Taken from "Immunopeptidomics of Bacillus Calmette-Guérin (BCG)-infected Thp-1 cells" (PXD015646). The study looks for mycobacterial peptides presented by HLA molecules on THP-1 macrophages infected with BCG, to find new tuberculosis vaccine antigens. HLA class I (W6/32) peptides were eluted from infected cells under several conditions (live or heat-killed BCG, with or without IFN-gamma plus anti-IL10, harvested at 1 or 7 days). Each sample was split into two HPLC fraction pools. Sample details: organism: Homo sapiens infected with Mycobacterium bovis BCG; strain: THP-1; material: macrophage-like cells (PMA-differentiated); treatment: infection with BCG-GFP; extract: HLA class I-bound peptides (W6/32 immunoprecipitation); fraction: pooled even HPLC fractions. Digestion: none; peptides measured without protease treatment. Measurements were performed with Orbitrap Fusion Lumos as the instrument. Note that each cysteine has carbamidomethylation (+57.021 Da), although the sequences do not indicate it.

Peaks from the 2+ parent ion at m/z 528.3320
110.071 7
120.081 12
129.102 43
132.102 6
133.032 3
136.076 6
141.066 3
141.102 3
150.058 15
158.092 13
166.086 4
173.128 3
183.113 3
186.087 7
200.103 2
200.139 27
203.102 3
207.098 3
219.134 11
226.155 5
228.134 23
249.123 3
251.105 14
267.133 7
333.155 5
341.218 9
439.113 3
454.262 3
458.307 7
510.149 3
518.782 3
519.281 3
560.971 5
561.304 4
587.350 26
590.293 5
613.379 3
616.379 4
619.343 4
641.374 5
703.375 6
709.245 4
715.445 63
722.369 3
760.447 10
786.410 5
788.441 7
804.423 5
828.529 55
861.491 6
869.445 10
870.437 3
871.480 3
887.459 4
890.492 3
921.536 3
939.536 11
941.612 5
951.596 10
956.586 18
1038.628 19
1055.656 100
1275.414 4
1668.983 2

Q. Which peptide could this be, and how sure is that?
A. NLIKELARV
How sure: 99%

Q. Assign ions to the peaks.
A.
- 1055.656: precursor
- 715.445: y6
- 828.529: y7
- 200.139: a2
- 587.350: y5
- 228.134: b2
- 341.218: b3
- 458.307: y4
- 226.155: b4-H2O^2
- 941.612: y8

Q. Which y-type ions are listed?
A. y4, y5, y6, y7 and y8.

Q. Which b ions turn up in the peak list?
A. b2 and b3.